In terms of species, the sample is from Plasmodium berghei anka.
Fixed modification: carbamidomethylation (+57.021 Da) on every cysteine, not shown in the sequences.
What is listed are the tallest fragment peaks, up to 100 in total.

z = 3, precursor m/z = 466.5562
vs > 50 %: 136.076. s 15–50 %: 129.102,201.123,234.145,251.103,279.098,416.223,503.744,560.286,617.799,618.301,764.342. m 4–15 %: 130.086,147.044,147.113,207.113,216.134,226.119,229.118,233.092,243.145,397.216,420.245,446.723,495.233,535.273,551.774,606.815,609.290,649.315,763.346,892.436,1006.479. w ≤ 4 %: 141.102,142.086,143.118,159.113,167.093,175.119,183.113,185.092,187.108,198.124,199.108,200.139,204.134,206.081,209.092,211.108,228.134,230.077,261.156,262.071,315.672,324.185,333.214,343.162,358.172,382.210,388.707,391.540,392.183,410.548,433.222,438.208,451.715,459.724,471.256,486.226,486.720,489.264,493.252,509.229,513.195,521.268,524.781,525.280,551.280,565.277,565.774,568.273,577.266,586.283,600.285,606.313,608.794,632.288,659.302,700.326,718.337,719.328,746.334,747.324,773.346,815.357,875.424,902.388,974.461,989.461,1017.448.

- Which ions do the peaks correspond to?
  147.11 (y1 +K), 234.15 (y2 +S), 333.21 (y3 +V), 420.25 (y4 +S), 535.27 (y5 +D), 649.32 (y6 +N), 764.34 (y7 +N[Deamidated]), 892.44 (y8 +K), 446.72 (y8^2+), 1006.48 (y9 +N), 503.74 (y9^2+), 560.29 (y10^2+ +I), 617.80 (y11^2+ +D), 279.10 (b2 +YD), 392.18 (b3 +I), 129.10 (y1-H2O), 130.09 (y1-NH3), 216.13 (y2-H2O), 632.29 (y6-NH3), 746.33 (y7-H2O), 438.21 (y8-NH3^2+), 989.46 (y9-NH3), 495.23 (y9-NH3^2+), 551.28 (y10-H2O^2+), 551.77 (y10-NH3^2+), 608.79 (y11-H2O^2+), 609.29 (y11-NH3^2+), 251.10 (a2), 159.11 (internal SV-CO), 187.11 (internal SV), 200.14 (internal IN-CO), 201.12 (internal DI-CO), 228.13 (internal IN), 229.12 (internal DI), 230.08 (internal N[Deamidated]N), 243.15 (internal NK), 343.16 (internal DIN), 358.17 (internal NKN[Deamidated]), 471.26 (internal DINK), 136.08 (imm. Y), 618.30 (y11^2+ iso1)

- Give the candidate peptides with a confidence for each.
  * YDINKN[Deamidated]NDSVSK [fairly high]
* YDINKNN[Deamidated]DSVSK [very low]
Positional isomers that this scan does not fully resolve.

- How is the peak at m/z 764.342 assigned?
  m/z 764.342, ion y7, the last 7 residues (NNDSVSK), charge 1+.